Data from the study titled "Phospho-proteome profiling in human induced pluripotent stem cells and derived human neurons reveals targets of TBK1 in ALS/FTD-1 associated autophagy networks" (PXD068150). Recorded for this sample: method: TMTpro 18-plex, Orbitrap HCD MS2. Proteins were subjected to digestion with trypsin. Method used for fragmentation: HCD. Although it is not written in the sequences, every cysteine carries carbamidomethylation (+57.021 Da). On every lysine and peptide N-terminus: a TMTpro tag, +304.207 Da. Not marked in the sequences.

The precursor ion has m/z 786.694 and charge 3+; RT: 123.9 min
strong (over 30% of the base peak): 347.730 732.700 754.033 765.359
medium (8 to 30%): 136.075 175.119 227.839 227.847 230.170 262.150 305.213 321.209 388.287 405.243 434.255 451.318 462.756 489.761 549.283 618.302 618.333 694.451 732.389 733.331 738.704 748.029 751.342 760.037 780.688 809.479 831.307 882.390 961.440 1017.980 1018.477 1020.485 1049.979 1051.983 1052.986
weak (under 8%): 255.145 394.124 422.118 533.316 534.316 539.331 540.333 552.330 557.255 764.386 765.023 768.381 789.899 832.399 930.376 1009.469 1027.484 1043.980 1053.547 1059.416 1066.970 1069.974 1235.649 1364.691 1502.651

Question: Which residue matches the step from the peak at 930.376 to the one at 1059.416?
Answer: A residue mass of 129.043, that of glutamate (E), matches the observed gap of 129.040.

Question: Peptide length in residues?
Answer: A total of 14 residues.

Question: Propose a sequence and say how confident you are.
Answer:
1. EDS[Phospho]DVEM[Oxidation]VEDDSRK, firm

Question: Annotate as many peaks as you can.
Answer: 754.033 = parent-H3PO4^3+, 765.359 = parent-CH4SO^3+, 347.730 = y3^2+, 733.331 = b4-H3PO4, 694.451 = y3, 451.318 = y1, 549.283 = b2, 405.243 = y4^2+, 305.213 = intact tag, 732.389 = y10-CH4SO^2+, 434.255 = b1, 780.688 = parent-H2O^3+, 831.307 = b4, 618.302 = b3-H3PO4, 462.756 = y5^2+, 809.479 = y4, 961.440 = b6-H3PO4, 832.399 = b5-H3PO4, 930.376 = b5, 764.386 = y10^2+, 1235.649 = y8-CH4SO, 1364.691 = y9-CH4SO, 1053.547 = y6, 1059.416 = b6

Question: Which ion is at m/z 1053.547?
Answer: At m/z 1053.547 the ion is y6, which denotes the last 6 residues (EDDSRK), charge 1+.

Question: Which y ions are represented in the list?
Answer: y1, y3, y4, y5, y6 and y10.